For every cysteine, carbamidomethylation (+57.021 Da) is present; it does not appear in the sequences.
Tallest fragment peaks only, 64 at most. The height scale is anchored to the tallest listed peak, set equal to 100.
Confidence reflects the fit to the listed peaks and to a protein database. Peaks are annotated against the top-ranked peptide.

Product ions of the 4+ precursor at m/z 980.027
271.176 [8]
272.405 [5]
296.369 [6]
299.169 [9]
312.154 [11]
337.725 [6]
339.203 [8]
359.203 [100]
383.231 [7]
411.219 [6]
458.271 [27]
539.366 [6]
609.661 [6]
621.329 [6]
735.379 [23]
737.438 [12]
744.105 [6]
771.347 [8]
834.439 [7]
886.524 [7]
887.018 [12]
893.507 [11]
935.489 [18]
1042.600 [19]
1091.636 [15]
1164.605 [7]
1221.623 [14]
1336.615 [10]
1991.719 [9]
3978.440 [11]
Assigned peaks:
ion	m/z
y3 +PSR	359.203
y4 +V	458.271
y5 +Y	621.329
y6 +N	735.379
y7 +V	834.439
y8 +T	935.489
y10 +TQ	1164.605
y11 +G	1221.623
b4	299.169
b11	1091.636
b18²⁺	886.524
a4	271.176
int PVD	312.154
int PLQ	339.203
int PVDV	411.219
b18²⁺+i	887.018
Leading candidate: AGVAPLQVKVQGPKGLVEPVDVVDNADGTQTVNYVPSR
Posterior probability: 90%
Close rivals: none close
Modifications: none | Formula: C172H282N48O56 | Calculated mass: 3916.0694 Da | Source protein: Filamin-A (Flna, Q8BTM8) | Taxon: Mus musculus | Neutral mass: 3916.079 Da | Order taken from the database: A1-A4, P5-Q11, G12-E18, P19-D27, T29-Q30, P36-R38

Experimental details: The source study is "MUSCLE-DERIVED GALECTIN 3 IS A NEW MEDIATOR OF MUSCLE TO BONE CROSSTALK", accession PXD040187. The sample analysed here came from Mus musculus. Digestion was done with trypsin. These spectra were measured on Q Exactive.